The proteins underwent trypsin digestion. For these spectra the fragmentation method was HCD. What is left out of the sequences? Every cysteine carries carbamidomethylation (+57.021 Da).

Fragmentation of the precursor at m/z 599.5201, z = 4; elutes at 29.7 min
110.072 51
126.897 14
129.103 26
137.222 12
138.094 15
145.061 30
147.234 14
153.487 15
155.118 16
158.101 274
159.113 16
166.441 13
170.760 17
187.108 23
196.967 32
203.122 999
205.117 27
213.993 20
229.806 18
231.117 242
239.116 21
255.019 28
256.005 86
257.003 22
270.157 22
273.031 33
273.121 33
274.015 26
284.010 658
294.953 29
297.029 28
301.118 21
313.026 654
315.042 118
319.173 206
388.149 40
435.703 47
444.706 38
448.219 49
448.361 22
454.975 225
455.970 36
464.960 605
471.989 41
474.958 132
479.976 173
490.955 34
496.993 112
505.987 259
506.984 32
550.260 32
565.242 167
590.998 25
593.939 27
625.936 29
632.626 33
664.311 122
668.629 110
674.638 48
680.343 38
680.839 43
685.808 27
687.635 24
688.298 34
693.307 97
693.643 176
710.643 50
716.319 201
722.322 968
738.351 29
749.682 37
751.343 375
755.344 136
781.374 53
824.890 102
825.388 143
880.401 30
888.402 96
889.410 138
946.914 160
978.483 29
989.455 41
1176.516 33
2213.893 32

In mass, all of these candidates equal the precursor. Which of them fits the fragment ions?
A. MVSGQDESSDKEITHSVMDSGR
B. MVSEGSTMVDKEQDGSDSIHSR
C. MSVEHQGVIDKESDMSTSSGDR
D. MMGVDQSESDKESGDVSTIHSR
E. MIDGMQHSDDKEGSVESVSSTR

Final answer: A, MVSGQDESSDKEITHSVMDSGR.

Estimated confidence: confident, 99%
Interpreted peaks: 110.072 is imm H, 145.061 is internal SG, 159.113 is internal VS-CO, 187.108 is internal VS, 203.122 is a2+, 231.117 is b2+, 239.116 is internal TH, 273.121 is internal SGQ, 301.118 is internal GQD, 319.173 is y3+, 388.149 is internal SGQD, 435.703 is y8-H2O++, 444.706 is y8++, 550.260 is y15+++, 565.242 is y5+, 664.311 is y6+, 680.343 is y12++, 680.839 is y12++ 13C, 693.307 is y19+++, 693.643 is y19+++ 13C, 722.322 is y20+++, 751.343 is y7+, 755.344 is y21+++, 781.374 is y14++, 824.890 is y15++, 825.388 is y15++ 13C, 880.401 is y16-H2O++, 888.402 is y8+, 889.410 is y16++, 946.914 is y17++, 989.455 is y9+